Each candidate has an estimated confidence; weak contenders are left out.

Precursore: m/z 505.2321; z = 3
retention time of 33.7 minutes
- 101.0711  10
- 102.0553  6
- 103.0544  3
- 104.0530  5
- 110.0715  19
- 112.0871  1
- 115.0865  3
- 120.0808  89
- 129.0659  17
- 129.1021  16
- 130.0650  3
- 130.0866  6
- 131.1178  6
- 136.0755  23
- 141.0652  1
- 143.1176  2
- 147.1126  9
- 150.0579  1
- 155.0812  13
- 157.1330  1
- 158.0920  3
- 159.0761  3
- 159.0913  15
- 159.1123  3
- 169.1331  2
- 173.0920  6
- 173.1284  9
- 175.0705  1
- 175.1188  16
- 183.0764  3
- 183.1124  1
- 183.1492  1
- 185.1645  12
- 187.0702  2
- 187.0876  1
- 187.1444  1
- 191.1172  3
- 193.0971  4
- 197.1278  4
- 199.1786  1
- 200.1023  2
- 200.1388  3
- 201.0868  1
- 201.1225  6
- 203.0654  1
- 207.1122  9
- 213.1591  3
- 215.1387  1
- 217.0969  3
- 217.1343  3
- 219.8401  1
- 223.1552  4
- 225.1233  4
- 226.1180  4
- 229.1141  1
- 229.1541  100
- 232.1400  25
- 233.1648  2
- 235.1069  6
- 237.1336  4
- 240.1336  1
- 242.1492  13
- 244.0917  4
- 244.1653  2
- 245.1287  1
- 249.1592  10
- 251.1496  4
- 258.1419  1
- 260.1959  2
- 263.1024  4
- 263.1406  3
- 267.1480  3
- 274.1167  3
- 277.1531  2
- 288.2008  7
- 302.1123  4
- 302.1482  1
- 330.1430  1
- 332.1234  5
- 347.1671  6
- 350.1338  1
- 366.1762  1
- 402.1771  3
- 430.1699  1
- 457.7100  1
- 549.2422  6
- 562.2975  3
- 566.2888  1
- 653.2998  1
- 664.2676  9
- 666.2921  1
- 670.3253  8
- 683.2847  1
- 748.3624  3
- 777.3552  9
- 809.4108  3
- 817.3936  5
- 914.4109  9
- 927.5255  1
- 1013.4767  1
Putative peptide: AGADWVHIDAMDGR
Assignment confidence: 0.99
Close rivals: none
PTMs: none | Formula: C64H96N20O21S | Share of listed intensity explained: 25% | Cleavages seen: 10 of 13 | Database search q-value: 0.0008 | Source protein: ribulose-phosphate 3-epimerase (PCOR1329_LOCUS33973, A0ABN9SZ42) | Residues: 131-144 | Measured neutral mass: 1512.674 Da
Annotation: 232.1400 [y2+], 110.0715 [immonium H], 129.0659 [b2+], 175.1188 [y1+], 159.0913 [immonium W], 101.0711 [a2+], 664.2676 [y6+], 914.4109 [y8+], 777.3552 [y7+], 549.2422 [y5+], 347.1671 [y3+], 104.0530 [immonium M], 244.0917 [int. GAD], 158.0920 [y1-NH3+], 200.1023 [b3+], 366.1762 [int. HID], 1013.4767 [y9+], 430.1699 [int. GADW], 112.0871 [immonium R-NH3], 330.1430 [y3-NH3+], 457.7100 [y8++]

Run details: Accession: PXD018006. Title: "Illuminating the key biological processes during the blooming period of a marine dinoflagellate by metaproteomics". The sample derives from Prorocentrum donghaiense. Digested with trypsin. How were the spectra acquired? On Q Exactive HF, using HCD.